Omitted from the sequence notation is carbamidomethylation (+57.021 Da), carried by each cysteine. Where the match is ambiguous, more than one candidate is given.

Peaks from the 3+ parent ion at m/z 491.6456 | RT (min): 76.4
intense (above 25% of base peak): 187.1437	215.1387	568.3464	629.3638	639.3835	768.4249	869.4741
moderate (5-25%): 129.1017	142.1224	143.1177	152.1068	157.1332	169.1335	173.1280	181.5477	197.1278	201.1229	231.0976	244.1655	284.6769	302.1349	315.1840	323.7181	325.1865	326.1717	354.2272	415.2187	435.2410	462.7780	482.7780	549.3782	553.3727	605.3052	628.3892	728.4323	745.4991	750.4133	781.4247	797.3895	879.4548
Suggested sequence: KLPPIPVVPVSAQK
Probability: 0.70
Neutral mass: 1471.915 Da
Annotation: 629.3638 (y6), 745.4991 (b7), 549.3782 (b5), 315.1840 (y6++), 323.7181 (b6++), 728.4323 (y7), 129.1017 (y1-H2O), 462.7780 (y9++)

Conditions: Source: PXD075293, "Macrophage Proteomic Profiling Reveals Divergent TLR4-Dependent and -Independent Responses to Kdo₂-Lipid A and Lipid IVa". Source organism: Mus musculus. Experimental condition: strain: immortalized bone-marrow-derived macrophages (iBMDM); material: cells; genotype: wild type; treatment: Pam3CSK4 priming then transfected Kdo2-lipid A (double stimulation); time: 6 h priming then 24 h transfection. Proteins were proteolysed with trypsin. Note that the data were acquired on LTQ Orbitrap Elite with HCD fragmentation.